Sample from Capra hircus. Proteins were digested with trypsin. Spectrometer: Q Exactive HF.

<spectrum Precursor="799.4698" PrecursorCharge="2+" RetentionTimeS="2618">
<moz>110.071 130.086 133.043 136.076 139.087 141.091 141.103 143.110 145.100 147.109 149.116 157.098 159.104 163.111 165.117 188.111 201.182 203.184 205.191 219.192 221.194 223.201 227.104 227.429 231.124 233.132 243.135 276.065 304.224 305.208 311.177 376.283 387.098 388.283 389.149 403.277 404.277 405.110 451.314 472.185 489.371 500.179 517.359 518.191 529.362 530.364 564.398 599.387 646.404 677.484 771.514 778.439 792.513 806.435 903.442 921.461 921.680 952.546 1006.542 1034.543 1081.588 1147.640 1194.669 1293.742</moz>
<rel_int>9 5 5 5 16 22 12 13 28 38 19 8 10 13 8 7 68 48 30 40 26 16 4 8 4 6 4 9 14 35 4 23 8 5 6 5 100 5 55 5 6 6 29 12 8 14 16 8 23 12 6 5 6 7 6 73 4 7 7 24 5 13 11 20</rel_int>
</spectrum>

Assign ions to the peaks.
451.314 (y1 +K(+304.21)), 564.398 (y2 +I), 677.484 (y3 +I), 792.513 (y4 +D), 952.546 (y5 +C(+57.02)), 1081.588 (y6 +E), 1194.669 (y7 +L), 404.277 (b1 +(+304.21)-V), 517.359 (b2 +L), 646.404 (b3 +E), 806.435 (b4 +C(+57.02)), 921.461 (b5 +D), 1034.543 (b6 +I), 1147.640 (b7 +I), 903.442 (b5-H2O), 376.283 (a1), 489.371 (a2), 778.439 (a4), 389.149 (internal-C(+57.02)DI), 518.191 (internal-LEC(+57.02)D), 133.043 (immonium C(cam))

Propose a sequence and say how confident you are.
(+304.21)-VLEC(+57.02)DIIK(+304.21) (prob. 0.99)

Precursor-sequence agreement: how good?
Calculated m/z: 799.4758; error: -7.5 ppm.

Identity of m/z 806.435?
The peak at m/z 806.435 is the ion b4, which here means the first 4 residues (VLEC), charge 1+.

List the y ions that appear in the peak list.
y1, y2, y3, y4, y5, y6 and y7.